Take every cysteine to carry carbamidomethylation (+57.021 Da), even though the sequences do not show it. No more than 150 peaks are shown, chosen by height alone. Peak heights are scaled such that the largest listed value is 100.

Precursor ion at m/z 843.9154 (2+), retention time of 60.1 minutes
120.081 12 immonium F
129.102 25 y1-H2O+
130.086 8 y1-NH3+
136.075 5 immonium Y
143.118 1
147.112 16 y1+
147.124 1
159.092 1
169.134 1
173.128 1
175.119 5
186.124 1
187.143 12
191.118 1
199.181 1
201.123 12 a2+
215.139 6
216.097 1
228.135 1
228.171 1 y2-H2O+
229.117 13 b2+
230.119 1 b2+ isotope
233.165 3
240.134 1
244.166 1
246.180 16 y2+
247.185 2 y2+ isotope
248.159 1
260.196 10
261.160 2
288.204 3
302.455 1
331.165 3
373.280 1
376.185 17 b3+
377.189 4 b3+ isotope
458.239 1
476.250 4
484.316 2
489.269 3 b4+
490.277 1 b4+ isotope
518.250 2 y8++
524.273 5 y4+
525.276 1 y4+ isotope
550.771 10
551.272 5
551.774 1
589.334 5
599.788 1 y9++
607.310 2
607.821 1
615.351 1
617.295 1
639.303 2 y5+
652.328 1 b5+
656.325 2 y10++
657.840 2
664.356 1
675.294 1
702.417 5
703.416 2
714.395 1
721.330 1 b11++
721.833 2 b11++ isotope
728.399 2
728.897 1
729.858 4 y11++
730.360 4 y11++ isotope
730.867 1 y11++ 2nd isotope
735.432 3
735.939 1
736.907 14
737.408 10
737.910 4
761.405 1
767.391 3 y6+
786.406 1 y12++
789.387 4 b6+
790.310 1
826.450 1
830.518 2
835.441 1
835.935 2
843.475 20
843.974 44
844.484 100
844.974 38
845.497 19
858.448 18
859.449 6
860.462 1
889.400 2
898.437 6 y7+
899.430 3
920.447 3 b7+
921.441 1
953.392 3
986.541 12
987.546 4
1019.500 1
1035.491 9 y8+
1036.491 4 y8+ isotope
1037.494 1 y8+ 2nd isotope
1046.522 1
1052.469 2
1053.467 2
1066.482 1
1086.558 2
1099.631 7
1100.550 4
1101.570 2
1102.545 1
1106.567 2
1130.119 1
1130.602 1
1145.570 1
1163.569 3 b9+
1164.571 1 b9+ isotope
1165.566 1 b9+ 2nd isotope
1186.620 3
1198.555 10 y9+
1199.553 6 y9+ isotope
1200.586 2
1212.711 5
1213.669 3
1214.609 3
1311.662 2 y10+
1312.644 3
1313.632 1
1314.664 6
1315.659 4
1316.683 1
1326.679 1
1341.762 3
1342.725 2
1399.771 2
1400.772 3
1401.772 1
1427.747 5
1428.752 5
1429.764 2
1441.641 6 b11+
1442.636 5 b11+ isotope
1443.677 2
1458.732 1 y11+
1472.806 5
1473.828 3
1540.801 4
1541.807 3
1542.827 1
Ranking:
1) DIFIYHMKDYDVK | 99%
Formula: C79H115N17O22S
Calculated mass: 1685.8123 Da
Observed mass: 1685.816 Da
Residues the ladder does not order: Y10-D11
Likely also present: AFKELIKPVMNELR, charge 2, m/z 844.48; its peaks: y1+ 175.12, y2+ 288.20, b4+ 476.25, b5+ 589.33, b6+ 702.42, b7+ 830.52, y7+ 858.45, y8+ 986.54, y9+ 1099.63, y10+ 1212.71, y11+ 1341.76

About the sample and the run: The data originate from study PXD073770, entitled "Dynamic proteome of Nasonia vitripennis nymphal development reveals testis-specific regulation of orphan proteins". The sample was taken from Nasonia vitripennis. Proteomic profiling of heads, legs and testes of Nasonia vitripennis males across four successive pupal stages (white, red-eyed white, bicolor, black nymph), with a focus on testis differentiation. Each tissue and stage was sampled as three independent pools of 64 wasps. Peptides were generated by digestion with trypsin. The peptides were measured on Q Exactive HF.